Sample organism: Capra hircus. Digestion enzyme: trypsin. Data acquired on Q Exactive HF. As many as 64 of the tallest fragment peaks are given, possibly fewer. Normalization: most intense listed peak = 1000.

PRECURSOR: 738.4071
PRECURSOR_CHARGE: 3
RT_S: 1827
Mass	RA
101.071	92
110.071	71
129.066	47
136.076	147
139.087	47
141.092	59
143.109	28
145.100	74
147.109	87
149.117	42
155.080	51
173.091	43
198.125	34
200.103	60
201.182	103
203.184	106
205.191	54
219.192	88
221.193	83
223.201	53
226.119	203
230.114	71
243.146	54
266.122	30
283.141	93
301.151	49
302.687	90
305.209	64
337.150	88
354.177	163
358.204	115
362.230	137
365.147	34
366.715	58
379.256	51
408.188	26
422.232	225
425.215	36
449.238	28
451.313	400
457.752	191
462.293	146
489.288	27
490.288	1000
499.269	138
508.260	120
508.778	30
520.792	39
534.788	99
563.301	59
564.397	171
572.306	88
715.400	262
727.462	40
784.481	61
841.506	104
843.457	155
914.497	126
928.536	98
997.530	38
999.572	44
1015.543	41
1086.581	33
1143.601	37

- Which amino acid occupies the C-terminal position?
  Lysine, K.

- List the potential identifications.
  [iTRAQ8plex]-GQPQQATAGAASGGYIK[iTRAQ8plex] (near certain)

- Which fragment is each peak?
  m/z 101.07: immonium Q
m/z 129.07: AG internal
m/z 136.08: immonium Y
m/z 155.08: AT-H2O internal
m/z 173.09: AT internal
m/z 198.13: QP-CO internal
m/z 200.10: QA internal
m/z 226.12: QP internal
m/z 230.11: TAG internal
m/z 283.14: QAT-H2O internal
m/z 301.15: QAT internal
m/z 305.21: intact tag
m/z 354.18: QPQ internal
m/z 362.23: b1
m/z 365.15: SGGY internal
m/z 425.22: PQQA internal
m/z 451.31: y1
m/z 462.29: a2
m/z 490.29: b2
m/z 564.40: y2
m/z 715.40: b4
m/z 727.46: y3
m/z 784.48: y4
m/z 841.51: y5
m/z 843.46: b5
m/z 914.50: b6
m/z 928.54: y6
m/z 997.53: b7-H2O
m/z 999.57: y7
m/z 1015.54: b7
m/z 1086.58: b8
m/z 1143.60: b9

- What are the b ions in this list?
  b1, b2, b4, b5, b6, b7, b8 and b9.

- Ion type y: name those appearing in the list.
  y1, y2, y3, y4, y5, y6 and y7.